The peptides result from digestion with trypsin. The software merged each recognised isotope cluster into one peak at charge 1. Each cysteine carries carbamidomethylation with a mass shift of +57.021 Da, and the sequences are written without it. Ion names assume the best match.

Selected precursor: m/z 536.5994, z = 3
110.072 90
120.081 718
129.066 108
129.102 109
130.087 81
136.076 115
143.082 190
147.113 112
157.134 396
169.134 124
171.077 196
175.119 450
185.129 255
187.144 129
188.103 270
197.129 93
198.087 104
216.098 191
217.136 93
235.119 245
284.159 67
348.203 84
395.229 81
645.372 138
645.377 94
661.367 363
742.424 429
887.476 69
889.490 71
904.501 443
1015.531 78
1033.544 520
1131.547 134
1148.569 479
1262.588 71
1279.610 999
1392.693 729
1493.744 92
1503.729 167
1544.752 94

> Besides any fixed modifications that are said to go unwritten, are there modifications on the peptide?
The answer is no.

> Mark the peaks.
mz,ion
175.119,y1 +R
661.367,y5
904.501,y7 +SR
1033.544,y8 +E
1148.569,y9 +D
1279.610,y10 +M
1392.693,y11 +L
1493.744,y12 +T
216.098,b2 +NT
887.476,y7-NH3
1015.531,y8-H2O
1131.547,y9-NH3
1262.588,y10-NH3
198.087,b2-H2O
188.103,a2
120.081,F immonium

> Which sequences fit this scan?
#1 NTLMDESRPLFER (prob. 0.99)

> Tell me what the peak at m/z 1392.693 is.
The peak at m/z 1392.693 is y11: the last 11 residues (LMDESRPLFER), charge 1+.

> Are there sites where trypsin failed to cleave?
It has none.